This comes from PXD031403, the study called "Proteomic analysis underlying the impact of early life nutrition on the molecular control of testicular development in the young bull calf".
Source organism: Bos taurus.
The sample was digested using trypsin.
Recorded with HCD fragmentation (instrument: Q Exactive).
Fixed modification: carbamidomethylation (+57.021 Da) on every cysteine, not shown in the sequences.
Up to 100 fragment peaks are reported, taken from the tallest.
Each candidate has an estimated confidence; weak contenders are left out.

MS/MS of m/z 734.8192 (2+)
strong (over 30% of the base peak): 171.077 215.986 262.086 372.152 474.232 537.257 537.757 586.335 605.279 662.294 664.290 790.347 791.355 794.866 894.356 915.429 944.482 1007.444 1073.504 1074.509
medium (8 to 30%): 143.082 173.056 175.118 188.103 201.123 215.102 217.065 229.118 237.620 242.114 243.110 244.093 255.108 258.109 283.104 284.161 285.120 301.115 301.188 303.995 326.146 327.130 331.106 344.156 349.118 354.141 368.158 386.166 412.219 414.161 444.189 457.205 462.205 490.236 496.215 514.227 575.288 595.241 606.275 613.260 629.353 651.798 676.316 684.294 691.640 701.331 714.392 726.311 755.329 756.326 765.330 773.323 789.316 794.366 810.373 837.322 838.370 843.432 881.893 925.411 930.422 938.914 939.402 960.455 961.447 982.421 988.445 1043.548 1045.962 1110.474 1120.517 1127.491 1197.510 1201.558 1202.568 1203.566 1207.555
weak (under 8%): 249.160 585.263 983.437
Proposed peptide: M[+15.9949]NSLLGCAPHQ[+0.9840]HS, probability 80%
Precursor neutral mass: 1467.624 Da
Assigned peaks:
  243.110 y(2)
  262.086 b(2)
  285.120 b(3)-CH4SO
  331.106 b(3)-H2O
  349.118 b(3)
  354.141 y(3)-H2O
  372.152 y(3)
  444.189 b(4)-H2O
  462.205 b(4)
  575.288 b(5)
  606.275 y(5)
  726.311 precursor-NH3^2
  837.322 y(7)
  894.356 y(8)
  1007.444 y(9)
  1120.517 y(10)
  1207.555 y(11)